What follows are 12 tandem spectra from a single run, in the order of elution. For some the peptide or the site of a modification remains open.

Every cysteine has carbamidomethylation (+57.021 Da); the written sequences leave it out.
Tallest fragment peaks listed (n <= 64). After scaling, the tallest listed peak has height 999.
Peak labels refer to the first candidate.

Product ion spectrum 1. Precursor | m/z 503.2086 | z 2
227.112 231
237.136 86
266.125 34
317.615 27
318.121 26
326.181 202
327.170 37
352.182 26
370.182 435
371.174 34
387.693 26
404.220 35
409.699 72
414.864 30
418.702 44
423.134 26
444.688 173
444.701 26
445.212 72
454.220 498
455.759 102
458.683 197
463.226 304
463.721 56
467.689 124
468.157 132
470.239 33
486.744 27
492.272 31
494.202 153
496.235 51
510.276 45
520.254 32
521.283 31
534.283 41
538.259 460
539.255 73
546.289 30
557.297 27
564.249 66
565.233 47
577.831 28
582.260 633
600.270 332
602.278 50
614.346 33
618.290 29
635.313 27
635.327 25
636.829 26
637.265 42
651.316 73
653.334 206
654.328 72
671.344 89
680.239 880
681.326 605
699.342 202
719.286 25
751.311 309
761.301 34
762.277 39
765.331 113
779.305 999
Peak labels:
mz,ion
227.112,y2
326.181,y3
538.259,y5
468.157,b4
680.239,b6
779.305,b7
458.683,b8(2+)
370.182,b4-H3PO4
582.260,b6-H3PO4
681.326,b7-H3PO4
762.277,b7-NH3
409.699,b8-H3PO4(2+)
751.311,a7
454.220,precursor-H3PO4(2+)
494.202,precursor-H2O(2+)
Putative peptide: RGSS(ph)PDVHA (85%); alternatively RGS(ph)SPDVHA (10%)
The fragments leave the site open.
Formula: C37H61N14O17P
Error: -5.0 ppm
Bond coverage: 4 of 8

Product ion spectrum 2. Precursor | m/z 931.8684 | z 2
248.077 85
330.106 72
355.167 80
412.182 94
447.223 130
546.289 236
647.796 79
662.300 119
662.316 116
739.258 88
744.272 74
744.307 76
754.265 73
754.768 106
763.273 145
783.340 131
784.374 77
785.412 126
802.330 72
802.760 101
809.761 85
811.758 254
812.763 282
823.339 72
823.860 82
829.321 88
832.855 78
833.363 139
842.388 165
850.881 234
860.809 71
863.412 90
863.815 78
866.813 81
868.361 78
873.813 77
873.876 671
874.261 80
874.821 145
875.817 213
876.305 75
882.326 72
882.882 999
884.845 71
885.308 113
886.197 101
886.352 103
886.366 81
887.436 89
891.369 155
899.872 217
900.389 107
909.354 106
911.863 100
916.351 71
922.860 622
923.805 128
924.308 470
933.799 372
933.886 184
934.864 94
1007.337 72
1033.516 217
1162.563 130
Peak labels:
mz,ion
447.223,y4
546.289,y5
1033.516,y9
1162.563,y10
785.412,y7-H2O
887.436,y8-NH3
330.106,b3-H2O
882.882,precursor-H3PO4(2+)
899.872,precursor-CH4SO(2+)
922.860,precursor-H2O(2+)
Putative peptide: EAM(ox)AS(ph)DEETEKVEGNK (50%)

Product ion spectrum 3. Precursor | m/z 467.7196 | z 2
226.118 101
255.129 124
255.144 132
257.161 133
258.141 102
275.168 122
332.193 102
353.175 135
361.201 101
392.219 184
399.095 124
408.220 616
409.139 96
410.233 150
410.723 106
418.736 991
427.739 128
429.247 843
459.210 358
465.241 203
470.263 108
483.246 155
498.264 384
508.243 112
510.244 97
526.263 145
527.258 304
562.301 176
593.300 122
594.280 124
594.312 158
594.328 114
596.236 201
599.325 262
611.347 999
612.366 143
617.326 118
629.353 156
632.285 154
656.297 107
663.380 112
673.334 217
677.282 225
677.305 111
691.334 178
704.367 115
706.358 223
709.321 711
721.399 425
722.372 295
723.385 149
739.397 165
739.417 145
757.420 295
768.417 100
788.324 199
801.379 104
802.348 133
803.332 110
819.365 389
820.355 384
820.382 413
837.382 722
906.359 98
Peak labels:
mz,ion
275.168,y2
332.193,y3
429.247,y4
596.236,y5
709.321,y6
837.382,y7
226.118,b2
788.324,b7
258.141,y2-NH3
498.264,y5-H3PO4
611.347,y6-H3PO4
739.417,y7-H3PO4
819.365,y7-H2O
820.355,y7-NH3
408.220,b4-H3PO4
562.301,b6-H3PO4
418.736,precursor-H3PO4(2+)
459.210,precursor-NH3(2+)
Putative peptide: PQLS(ph)PGQK (99%)
Formula: C37H64N11O15P
Error: -8.0 ppm
Bond coverage: 7 of 7

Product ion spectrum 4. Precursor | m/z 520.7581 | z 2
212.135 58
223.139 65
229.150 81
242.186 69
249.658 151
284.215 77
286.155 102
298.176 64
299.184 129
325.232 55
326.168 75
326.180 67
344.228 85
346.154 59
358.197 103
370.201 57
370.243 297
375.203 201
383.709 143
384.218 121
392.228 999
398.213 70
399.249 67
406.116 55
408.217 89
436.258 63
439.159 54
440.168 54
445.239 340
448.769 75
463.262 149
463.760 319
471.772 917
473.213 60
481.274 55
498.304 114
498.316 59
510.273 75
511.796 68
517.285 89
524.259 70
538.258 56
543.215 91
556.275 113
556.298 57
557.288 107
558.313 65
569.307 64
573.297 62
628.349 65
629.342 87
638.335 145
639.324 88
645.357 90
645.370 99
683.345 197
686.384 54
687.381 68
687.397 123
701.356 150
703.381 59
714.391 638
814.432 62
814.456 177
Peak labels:
mz,ion
229.150,y2
543.215,y4
242.186,b2
370.243,b3
498.304,b4
249.658,b4(2+)
645.370,b5
298.176,y3-H3PO4
445.239,y4-H3PO4
573.297,y5-H3PO4
701.356,y6-H3PO4
814.456,y7-H3PO4
481.274,b4-NH3
628.349,b5-NH3
714.391,b6-H3PO4
471.772,precursor-H3PO4(2+)
Putative peptide: KLQQFS(ph)PL (99%)
Formula: C45H74N11O15P
Error: -8.4 ppm
Bond coverage: 5 of 7

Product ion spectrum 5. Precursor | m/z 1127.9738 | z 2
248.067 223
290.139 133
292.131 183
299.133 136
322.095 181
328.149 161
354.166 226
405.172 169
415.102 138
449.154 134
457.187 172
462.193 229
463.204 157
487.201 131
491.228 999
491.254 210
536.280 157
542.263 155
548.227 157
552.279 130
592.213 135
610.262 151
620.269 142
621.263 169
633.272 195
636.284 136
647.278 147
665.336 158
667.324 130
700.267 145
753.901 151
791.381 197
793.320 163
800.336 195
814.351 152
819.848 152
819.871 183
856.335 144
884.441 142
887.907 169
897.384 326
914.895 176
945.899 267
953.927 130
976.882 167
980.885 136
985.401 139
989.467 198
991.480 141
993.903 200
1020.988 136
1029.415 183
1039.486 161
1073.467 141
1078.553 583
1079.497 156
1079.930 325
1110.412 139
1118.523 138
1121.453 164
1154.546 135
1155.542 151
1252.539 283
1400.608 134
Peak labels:
mz,ion
491.228,y4
620.269,y5
1252.539,y11
897.384,y16(2+)
945.899,y17(2+)
462.193,b4
856.335,b8
1154.546,y11-H3PO4
819.871,y15-H3PO4(2+)
953.927,y18-H3PO4(2+)
993.903,y18-H2O(2+)
985.401,b9-H2O
299.133,int SNP
405.172,int PGYS
1155.542,y11-H3PO4 iso1
Putative peptide: YSNPGYSSFPS(ph)PTGLEPSCK (65%); alternatively YSNPGYSSFPSPT(ph)GLEPSCK (20%)
The fragments leave the site open.

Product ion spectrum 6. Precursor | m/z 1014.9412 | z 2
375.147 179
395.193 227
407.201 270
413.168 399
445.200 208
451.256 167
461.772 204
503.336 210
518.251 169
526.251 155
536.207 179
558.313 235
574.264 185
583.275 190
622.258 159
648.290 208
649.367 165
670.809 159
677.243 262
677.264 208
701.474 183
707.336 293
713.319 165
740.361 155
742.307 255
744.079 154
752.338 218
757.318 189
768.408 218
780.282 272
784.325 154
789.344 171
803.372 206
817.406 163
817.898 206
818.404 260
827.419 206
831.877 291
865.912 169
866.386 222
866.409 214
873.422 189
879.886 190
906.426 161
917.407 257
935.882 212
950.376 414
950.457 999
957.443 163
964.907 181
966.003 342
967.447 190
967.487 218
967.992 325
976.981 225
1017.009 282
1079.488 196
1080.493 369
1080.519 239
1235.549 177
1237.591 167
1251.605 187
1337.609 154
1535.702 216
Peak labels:
mz,ion
950.457,y8
1079.488,y9
780.282,b7
950.376,b9
865.912,y16-H3PO4(2+)
866.409,y16-H3PO4(2+) iso1
Putative peptide: LSS(ph)PDAEAVEPDFSSIER (30%); alternatively LS(ph)SPDAEAVEPDFSSIER (5%)
The fragments leave the site open.

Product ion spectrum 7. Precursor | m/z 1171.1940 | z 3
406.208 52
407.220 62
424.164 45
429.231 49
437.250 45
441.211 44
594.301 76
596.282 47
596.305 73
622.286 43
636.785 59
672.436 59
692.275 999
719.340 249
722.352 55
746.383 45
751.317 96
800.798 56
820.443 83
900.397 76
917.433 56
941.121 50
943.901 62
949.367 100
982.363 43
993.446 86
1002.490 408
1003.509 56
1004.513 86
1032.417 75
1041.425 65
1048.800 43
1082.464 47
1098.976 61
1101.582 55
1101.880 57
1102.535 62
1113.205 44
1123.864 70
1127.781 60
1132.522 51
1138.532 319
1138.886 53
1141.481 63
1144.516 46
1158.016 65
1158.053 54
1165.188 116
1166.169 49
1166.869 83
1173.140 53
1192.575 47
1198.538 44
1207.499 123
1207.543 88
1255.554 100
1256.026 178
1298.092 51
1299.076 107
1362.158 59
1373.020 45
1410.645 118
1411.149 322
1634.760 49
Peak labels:
mz,ion
406.208,y4
622.286,y6
719.340,y7
1002.490,y10
1101.582,y11
1298.092,y25(2+)
1410.645,y27(2+)
692.275,b6
917.433,b8
636.785,b12(2+)
1041.425,b19(2+)
1141.481,b21(2+)
1255.554,b23(2+)
594.301,b6-H3PO4
900.397,b8-NH3
751.317,b14-H3PO4(2+)
1032.417,b19-H2O(2+)
1138.532,precursor-H3PO4(3+)
1165.188,precursor-H2O(3+)
429.231,int VLSE
1411.149,y27(2+) iso1
Putative peptide: RVS(ph)GPDPKPGSNCS(ph)PAQSVLSEVPSVPTN(deam)GMAK (85%)
Formula: C140H233N41O56P2S2
Error: +1.1 ppm
Bond coverage: 10 of 32

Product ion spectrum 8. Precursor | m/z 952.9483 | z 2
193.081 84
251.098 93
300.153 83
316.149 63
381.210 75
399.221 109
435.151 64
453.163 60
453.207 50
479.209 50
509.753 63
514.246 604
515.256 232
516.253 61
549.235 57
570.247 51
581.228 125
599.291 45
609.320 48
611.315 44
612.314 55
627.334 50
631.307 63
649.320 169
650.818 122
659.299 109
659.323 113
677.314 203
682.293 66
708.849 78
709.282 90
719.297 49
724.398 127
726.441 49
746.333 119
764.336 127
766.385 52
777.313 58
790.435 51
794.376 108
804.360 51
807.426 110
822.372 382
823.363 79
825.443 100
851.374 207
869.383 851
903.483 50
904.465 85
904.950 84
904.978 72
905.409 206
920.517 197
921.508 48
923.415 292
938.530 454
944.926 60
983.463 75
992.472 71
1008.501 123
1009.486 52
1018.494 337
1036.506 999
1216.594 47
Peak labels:
mz,ion
193.081,y2
570.247,y5
869.383,y8
581.228,b5
709.282,b6
822.372,b7
923.415,b8
1036.506,b9
453.163,y4-H2O
851.374,y8-H2O
611.315,b6-H3PO4
724.398,b7-H3PO4
804.360,b7-H2O
825.443,b8-H3PO4
905.409,b8-H2O
453.207,b8-H2O(2+)
938.530,b9-H3PO4
1018.494,b9-H2O
509.753,b9-H2O(2+)
1216.594,b11-H2O
659.323,b12-H2O(2+)
708.849,b13-H2O(2+)
766.385,b14-H2O(2+)
794.376,a7
1008.501,a9
300.153,int PTT
316.149,int TVD
399.221,int PTTV
479.209,int TVDY
514.246,int PTTVD
677.314,int PTTVDY
Putative peptide: KLS(ph)GDQITLPTTVDYSS (90%)
Formula: C79H130N19O33P
Error: +0.2 ppm
Bond coverage: 7 of 16

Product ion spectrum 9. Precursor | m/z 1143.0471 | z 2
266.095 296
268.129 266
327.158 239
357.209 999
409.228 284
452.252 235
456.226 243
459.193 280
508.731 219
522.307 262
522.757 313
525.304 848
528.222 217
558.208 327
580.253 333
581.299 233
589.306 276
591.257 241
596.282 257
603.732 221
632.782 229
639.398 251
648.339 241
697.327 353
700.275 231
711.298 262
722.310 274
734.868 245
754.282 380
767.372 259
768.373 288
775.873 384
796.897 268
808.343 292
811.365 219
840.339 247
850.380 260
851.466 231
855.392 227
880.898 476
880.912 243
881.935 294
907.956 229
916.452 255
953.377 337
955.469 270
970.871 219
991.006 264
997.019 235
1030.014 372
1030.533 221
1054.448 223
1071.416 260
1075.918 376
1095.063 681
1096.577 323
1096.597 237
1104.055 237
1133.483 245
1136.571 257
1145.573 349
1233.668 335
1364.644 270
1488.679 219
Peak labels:
mz,ion
357.209,y4
525.304,y6
1233.668,y13
754.282,b6
953.377,b8
880.912,b16(2+)
1030.014,y21-H3PO4(2+)
855.392,b8-H3PO4
711.298,b13-H2O(2+)
459.193,int PTME
Putative peptide: KS(ph)PTMEQAVQTASAHLPAPAAV (45%); alternatively KSPT(ph)MEQAVQTASAHLPAPAAV (5%)
The fragments leave the site open.

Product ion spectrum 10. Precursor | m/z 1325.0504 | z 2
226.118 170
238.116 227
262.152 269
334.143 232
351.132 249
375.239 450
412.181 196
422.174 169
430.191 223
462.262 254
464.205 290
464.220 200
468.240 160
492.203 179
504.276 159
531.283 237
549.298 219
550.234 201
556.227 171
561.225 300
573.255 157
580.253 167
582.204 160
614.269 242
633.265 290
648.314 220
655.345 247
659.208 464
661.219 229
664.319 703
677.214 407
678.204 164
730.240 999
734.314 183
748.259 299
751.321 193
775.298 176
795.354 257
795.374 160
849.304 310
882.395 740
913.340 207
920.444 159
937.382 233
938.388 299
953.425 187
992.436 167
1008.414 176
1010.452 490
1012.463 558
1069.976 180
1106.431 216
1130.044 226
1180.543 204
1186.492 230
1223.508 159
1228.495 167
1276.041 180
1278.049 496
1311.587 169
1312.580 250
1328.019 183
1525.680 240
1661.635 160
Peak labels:
mz,ion
262.152,y2
375.239,y3
462.262,y4
549.298,y5
664.319,y6
795.374,y7
882.395,y8
1010.452,y9
1311.587,y12
1525.680,y14
1069.976,y21(2+)
937.382,b9
531.283,y5-H2O
992.436,y9-H2O
1012.463,y20-H2O(2+)
412.181,b4-H3PO4
677.214,b6-NH3
748.259,b7-NH3
849.304,b8-NH3
430.191,int SDVQ
938.388,b9 iso1
1312.580,y12 iso1
Putative peptide: QVDS(ph)PSATADADVSDVQSMDSSLSR picked at isotope +1 (90%); alternatively QVDSPS(ph)ATADADVSDVQSMDSSLSR picked at isotope +1 (5%)
The fragments leave the site open.
Formula: C101H167N30O49PS
Bond coverage: 12 of 24

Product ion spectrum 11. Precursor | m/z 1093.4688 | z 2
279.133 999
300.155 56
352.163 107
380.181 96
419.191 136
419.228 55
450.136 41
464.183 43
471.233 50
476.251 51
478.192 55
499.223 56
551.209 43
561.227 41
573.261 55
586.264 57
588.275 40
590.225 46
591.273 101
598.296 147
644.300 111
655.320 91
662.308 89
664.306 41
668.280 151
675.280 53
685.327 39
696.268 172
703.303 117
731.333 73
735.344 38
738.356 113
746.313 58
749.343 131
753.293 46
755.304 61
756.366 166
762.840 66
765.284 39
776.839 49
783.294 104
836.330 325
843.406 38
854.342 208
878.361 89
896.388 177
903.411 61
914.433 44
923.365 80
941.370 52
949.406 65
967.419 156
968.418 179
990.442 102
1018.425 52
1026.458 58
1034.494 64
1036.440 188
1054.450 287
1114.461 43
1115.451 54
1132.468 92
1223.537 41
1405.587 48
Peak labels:
mz,ion
279.133,y2
380.181,y3
1132.468,y10
300.155,b3
591.273,b6
662.308,b7
749.343,b8
896.388,b9
967.419,b10
1054.450,b11
419.191,y4-H2O
1034.494,y10-H3PO4
1114.461,y10-H2O
1115.451,y10-NH3
573.261,b6-H2O
644.300,b7-H2O
731.333,b8-H2O
878.361,b9-H2O
949.406,b10-H2O
1036.440,b11-H2O
1405.587,b15-H3PO4
1026.458,a11
450.136,int PANS(ph)
968.418,b10 iso1
Putative peptide: LADFGSASM(ox)ASPANS(ph)FVGTPY (90%); alternatively LADFGSASM(ox)ASPANSFVGT(ph)PY (5%)
The fragments leave the site open.
Formula: C93H137N22O35PS
Error: +7.1 ppm
Bond coverage: 9 of 20

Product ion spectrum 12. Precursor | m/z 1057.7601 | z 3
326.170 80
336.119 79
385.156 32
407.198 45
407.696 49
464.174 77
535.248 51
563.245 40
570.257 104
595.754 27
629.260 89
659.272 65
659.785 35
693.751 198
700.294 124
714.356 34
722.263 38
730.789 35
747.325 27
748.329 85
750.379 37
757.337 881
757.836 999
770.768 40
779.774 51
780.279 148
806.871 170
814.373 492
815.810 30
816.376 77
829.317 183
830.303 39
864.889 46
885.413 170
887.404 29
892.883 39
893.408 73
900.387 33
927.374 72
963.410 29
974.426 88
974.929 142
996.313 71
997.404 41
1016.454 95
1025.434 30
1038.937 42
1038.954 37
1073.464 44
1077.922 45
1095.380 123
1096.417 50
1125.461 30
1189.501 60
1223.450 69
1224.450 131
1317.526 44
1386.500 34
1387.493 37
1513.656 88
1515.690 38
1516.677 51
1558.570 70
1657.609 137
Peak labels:
mz,ion
570.257,y4
814.373,y6
407.696,y6(2+)
885.413,y7
1016.454,y8
1073.464,y9
1317.526,y11
659.272,y11(2+)
1513.656,y13
757.337,y13(2+)
806.871,y14(2+)
892.883,y16(2+)
974.426,y17(2+)
996.313,b9
1095.380,b10
1223.450,b11
1386.500,b12
1558.570,b14
1657.609,b15
700.294,y5-NH3
750.379,y6-CH4SO
748.329,y13-H2O(2+)
997.404,b10-H3PO4
1125.461,b11-H3PO4
326.170,int PVE
336.119,int YGD
464.174,int QYGD
629.260,int PVEN(deam)GM
757.836,y13(2+) iso1
974.929,y17(2+) iso1
1224.450,b11 iso1
1387.493,b12 iso1
Putative peptide: S(ph)PVDESGDEVQYGDVPVEN(deam)GMAPFFEM(ox)K picked at isotope +1 (90%)
Formula: C134H197N30O53PS2
Bond coverage: 12 of 27

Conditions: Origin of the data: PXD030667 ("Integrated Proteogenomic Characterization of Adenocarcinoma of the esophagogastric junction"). The sample analysed here came from Homo sapiens. Digestion of the proteins employed trypsin. Acquisition was done on autoflex.